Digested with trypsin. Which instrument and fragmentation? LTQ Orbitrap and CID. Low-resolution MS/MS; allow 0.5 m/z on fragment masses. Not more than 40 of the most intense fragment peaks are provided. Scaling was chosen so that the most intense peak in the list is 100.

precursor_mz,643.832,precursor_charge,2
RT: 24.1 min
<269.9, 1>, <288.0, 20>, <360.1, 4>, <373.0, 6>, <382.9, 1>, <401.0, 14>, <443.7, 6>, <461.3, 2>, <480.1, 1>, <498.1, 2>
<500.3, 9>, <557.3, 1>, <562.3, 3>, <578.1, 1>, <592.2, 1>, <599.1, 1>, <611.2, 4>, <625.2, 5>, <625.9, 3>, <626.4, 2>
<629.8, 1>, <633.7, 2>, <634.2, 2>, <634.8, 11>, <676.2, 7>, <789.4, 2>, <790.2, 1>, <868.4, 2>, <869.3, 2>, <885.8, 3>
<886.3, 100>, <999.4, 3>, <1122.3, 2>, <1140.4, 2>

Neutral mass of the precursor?
The expression (m/z − 1.00728) × 2 evaluates to 1285.649 Da.

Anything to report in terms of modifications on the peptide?
No, there is none to report.

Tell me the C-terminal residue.
Lysine (K).

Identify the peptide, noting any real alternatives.
DGDLPINTSGGLK
Conf.: 99%
Close rivals: none close

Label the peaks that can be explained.
886.3 is y9, 288.0 is b3, 401.0 is b4, 634.8 is parent-H2O++, 500.3 is y10++, 676.2 is y7, 373.0 is a4, 443.7 is y9++, 611.2 is b6, 999.4 is y10, 562.3 is y6, 789.4 is y8, 868.4 is y9-H2O, 498.1 is b5, 1140.4 is b12, 790.2 is y8 M+1, 269.9 is b3-H2O, 480.1 is b5-H2O